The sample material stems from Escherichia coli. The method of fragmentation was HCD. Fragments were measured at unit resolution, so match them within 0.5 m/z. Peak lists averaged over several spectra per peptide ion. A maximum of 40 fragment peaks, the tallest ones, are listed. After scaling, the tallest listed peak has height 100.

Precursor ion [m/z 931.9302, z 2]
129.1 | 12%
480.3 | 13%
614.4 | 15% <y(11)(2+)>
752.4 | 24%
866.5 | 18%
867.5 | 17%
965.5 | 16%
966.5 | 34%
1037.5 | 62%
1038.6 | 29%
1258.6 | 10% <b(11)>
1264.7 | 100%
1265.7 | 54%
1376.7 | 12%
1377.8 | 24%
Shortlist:
#1 Q(pyro)FFDDGMHLPSPYGIR, probability 60%